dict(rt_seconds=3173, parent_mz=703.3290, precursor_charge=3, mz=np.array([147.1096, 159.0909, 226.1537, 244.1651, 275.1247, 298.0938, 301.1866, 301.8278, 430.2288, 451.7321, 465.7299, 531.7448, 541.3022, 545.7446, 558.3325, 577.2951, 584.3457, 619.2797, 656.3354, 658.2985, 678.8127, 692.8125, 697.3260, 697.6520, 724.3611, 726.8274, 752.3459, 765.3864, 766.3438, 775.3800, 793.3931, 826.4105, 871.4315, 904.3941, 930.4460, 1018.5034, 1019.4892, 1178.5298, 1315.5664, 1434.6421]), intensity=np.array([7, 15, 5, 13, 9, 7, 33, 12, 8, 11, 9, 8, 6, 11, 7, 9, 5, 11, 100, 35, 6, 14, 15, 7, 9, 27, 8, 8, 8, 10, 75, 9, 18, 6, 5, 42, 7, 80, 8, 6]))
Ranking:
1. GRDLVDHHC[+57.0215]FFFFEGPK [firm]
Modified residues: carbamidomethylation on C9
Error: -3.9 ppm
Explained intensity: 84%
From protein: VOC domain-containing protein (SMACR_03010, A0A8S8ZFN0)
Observed mass: 2106.965 Da
Order taken from the database: G1-V5, P16-K17
Assignments: y2-H2O+ at 226.1537, y2+ at 244.1651, internal-HH at 275.1247, internal-HC[+57.0215] at 298.0938, y3+ at 301.1866, y4+ at 430.2288, b8++ at 465.7299, b5+ at 541.3022, b9++ at 545.7446, y5+ at 577.2951, b10++ at 619.2797, b6+ at 656.3354, y10++ at 658.2985, b11++ at 692.8125, parent-H2O+++ at 697.3260, parent-NH3+++ at 697.6520, y6+ at 724.3611, y11++ at 726.8274, b12++ at 766.3438, b7-H2O+ at 775.3800, b7+ at 793.3931, y7+ at 871.4315, b14++ at 904.3941, b8+ at 930.4460, y8+ at 1018.5034, y9+ at 1178.5298, y11-H2O+ at 1434.6421

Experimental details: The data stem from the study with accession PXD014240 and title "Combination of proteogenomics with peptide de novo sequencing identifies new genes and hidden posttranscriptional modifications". Sample organism: Sordaria macrospora. Experimental condition: strain: R19027 (wild type); genotype: wild type; genome: PRJNA391581; material: mycelium; time: 7 days; medium: BMM liquid medium; method: trypsin digestion, pH 8. The sample was digested using trypsin.